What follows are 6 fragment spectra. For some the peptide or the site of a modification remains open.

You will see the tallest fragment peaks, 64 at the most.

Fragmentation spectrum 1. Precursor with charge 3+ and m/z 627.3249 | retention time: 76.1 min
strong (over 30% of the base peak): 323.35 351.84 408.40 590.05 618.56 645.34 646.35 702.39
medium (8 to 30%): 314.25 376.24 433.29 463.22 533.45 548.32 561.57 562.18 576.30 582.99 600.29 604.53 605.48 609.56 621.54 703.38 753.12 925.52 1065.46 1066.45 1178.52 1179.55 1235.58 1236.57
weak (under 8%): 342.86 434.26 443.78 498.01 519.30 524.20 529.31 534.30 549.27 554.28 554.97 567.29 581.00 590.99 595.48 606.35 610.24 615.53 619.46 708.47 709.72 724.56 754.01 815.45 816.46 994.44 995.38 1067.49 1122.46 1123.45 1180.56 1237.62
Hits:
* AHEGEIEDLALGPDGK(tmt) [0.99]
Calculated monoisotopic mass: 1878.9526 Da; Protein: Guanine nucleotide-exchange factor SEC12 (PREB, Q9HCU5)
Annotated peaks: 323.35: y4^2+, 351.84: y5^2+, 376.24: y1, 408.40: y6^2+, 433.29: y2, 434.26: y2 iso1, 443.78: y7^2+, 524.20: b5, 533.45: b10^2+, 548.32: y3, 549.27: y3 iso1, 590.05: b11^2+, 609.56: b12-18^2+, 618.56: b12^2+, 621.54: parent-18^3+, 645.34: y4, 646.35: y4 iso1, 702.39: y5, 703.38: y5 iso1, 724.56: b14^2+, 753.12: b15^2+, 815.45: y6, 816.46: y6 iso1, 994.44: b9, 1065.46: b10, 1178.52: b11, 1235.58: b12

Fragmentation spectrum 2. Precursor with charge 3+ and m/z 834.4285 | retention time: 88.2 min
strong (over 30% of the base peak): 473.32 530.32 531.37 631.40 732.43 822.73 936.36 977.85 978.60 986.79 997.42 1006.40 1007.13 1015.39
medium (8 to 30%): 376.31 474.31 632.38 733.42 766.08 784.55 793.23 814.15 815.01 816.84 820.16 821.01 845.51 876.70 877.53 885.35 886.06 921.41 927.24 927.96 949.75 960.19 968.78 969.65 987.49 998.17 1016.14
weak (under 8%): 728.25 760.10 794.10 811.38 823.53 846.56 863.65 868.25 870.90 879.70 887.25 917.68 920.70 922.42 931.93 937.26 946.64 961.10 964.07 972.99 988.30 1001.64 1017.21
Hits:
* TSHVENDYIDNPSLALTTGPK(tmt) [0.90]
Calculated monoisotopic mass: 2500.2648 Da; Protein: Protein sprouty homolog 4 (SPRY4, Q9C004)
Annotated peaks: 376.31: y1, 473.32: y2, 474.31: y2 iso1, 530.32: y3, 531.37: y3 iso1, 631.40: y4, 632.38: y4 iso1, 732.43: y5, 733.42: y5 iso1, 784.55: b14-18^2+, 793.23: b14^2+, 845.51: y6, 846.56: y6 iso1, 885.35: b16^2+, 917.68: y15^2+, 936.36: b17^2+, 986.79: b18^2+, 1015.39: b19^2+

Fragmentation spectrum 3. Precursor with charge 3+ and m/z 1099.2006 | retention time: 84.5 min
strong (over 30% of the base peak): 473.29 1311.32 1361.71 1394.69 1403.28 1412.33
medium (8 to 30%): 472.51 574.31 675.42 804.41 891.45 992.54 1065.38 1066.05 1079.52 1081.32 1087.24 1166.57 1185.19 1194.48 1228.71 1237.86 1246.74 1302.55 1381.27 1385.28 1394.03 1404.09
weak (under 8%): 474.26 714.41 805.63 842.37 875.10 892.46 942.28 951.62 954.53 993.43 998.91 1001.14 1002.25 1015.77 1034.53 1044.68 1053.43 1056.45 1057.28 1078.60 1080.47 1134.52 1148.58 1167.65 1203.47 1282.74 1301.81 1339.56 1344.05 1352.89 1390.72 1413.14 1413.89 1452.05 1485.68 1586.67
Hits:
* ERTDVIQGDDVADATSEVEVSSTSETTPK(tmt) [0.99]
Calculated monoisotopic mass: 3294.5790 Da; Protein: E3 SUMO-protein ligase RanBP2 (RANBP2, P49792)
Annotated peaks: 473.29: y2, 474.26: y2 iso1, 574.31: y3, 675.42: y4, 714.41: b6, 804.41: y5, 842.37: b7, 891.45: y6, 892.46: y6 iso1, 951.62: b18^2+, 992.54: y7, 993.43: y7 iso1, 998.91: y17^2+, 1034.53: y18^2+, 1065.38: b20^2+, 1079.52: y8, 1080.47: y8 iso1, 1148.58: y9-18, 1166.57: y9, 1167.65: y9 iso1, 1194.48: b23-17^2+ or b23-18^2+, 1237.86: b24-18^2+ or b24-17^2+, 1246.74: b24^2+, 1302.55: b25-17^2+ or b25-18^2+, 1311.32: b25^2+, 1361.71: b26^2+, 1394.69: y11, 1403.28: b27-18^2+, 1412.33: b27^2+, 1485.68: b14, 1586.67: b15

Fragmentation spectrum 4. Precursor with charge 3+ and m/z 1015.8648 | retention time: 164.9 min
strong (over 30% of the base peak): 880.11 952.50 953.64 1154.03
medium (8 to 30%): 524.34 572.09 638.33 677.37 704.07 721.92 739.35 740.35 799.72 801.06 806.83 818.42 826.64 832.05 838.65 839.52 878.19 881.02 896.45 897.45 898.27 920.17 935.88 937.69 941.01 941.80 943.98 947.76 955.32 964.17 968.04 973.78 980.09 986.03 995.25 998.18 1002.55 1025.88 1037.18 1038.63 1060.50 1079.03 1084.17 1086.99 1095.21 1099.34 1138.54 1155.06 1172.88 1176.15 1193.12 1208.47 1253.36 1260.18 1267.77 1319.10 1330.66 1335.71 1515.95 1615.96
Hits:
* (tmt)-ALLLWAQEQC(cam)ATYESVNVTDFK(tmt) picked at isotope +1 [0.85]
Calculated monoisotopic mass: 3043.5731 Da; Protein: Nesprin-2 (SYNE2, Q8WXH0)
Annotated peaks: 638.33: y3, 739.35: y4, 740.35: y4 iso1, 826.64: b5, 838.65: y5, 839.52: y5 iso1, 897.45: b6, 898.27: b6 iso1, 952.50: y6, 1095.21: b17-18^2+, 1138.54: y8, 1154.03: b18^2+, 1267.77: y9

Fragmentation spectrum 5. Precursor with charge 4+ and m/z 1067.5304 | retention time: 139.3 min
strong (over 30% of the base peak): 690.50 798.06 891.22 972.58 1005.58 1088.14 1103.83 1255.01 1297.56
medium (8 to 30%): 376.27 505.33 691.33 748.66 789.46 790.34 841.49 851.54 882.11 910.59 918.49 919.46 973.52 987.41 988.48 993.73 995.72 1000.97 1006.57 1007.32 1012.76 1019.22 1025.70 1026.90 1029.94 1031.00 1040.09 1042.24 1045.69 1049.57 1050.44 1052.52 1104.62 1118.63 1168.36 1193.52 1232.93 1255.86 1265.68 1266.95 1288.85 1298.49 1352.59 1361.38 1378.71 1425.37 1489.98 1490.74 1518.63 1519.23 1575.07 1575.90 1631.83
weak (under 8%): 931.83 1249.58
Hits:
* (tmt)-YTEEGK(tmt)DVDVSVYDFEEEQQEGLLSEVNAEK(tmt) picked at isotope +1 [0.35]
* (tmt)-YTEEGK(tmt)DVDVSVYDFEEEQ(deam)QEGLLSEVNAEK(tmt) [0.15]
* (tmt)-YTEEGK(tmt)DVDVSVYDFEEEQQ(deam)EGLLSEVNAEK(tmt) [0.15]
Annotated peaks (top candidate): 376.27: y1, 505.33: y2, 690.50: y4, 691.33: y4 iso1, 748.66: b9^2+, 789.46: y5, 790.34: y5 iso1, 798.06: b10^2+, 841.49: b11^2+, 891.22: b12^2+, 918.49: y6, 919.46: y6 iso1, 972.58: b13^2+, 1005.58: y7, 1006.57: y7 iso1, 1029.94: b14^2+, 1103.83: b15^2+, 1118.63: y8, 1168.36: b16^2+, 1232.93: b17^2+, 1288.85: y10 or b18-17^2+, 1297.56: b18^2+, 1361.38: b19^2+, 1425.37: b20^2+, 1489.98: b21^2+, 1575.07: b23^2+

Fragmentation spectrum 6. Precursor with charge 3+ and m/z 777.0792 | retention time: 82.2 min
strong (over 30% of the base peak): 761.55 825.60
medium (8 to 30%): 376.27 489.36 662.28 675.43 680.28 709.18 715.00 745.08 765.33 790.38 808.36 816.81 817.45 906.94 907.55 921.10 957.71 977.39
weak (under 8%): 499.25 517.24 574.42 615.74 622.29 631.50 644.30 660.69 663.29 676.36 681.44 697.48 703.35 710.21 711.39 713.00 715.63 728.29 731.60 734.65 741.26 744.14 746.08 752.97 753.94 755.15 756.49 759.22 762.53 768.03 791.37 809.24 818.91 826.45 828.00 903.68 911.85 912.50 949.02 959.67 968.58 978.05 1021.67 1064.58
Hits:
* ADTQTYQPYNK(tmt)DWIK(tmt) [0.99]
Calculated monoisotopic mass: 2328.2156 Da; Protein: Enhancer of rudimentary homolog (ERH, P84090)
Annotated peaks: 376.27: y1, 489.36: y2, 499.25: b5-18, 517.24: b5, 662.28: b6-18, 675.43: y3, 676.36: y3 iso1, 680.28: b6, 713.00: y7^2+, 761.55: y8^2+, 790.38: y4 or b7-18, 808.36: b7, 809.24: b7 iso1, 825.60: y9^2+, 828.00: b12^2+, 906.94: y10^2+, 921.10: b13^2+, 957.71: y11^2+, 977.39: b14^2+, 1021.67: y12^2+

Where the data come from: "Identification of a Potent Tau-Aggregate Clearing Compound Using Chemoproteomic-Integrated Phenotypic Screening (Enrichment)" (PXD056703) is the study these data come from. Species: Homo sapiens. Chemoproteomic target identification for a tau-aggregate clearing compound: SH-SY5Y cells were treated with photoaffinity/alkyne probe compounds with or without excess competitor compound, and probe-labelled proteins were enriched and quantified by TMT multiplexing. The study aims to find the protein targets (e.g. ER thioredoxin-domain proteins) that mediate tau aggregate clearance. Experimental condition: strain: SH-SY5Y; material: cell lysate; extract: streptavidin enrichment of probe-labelled proteins. Proteolysis was carried out with trypsin. Instrument and fragmentation method: Orbitrap Fusion Lumos, CID. The fragment scans are low resolution (about ±0.5 m/z).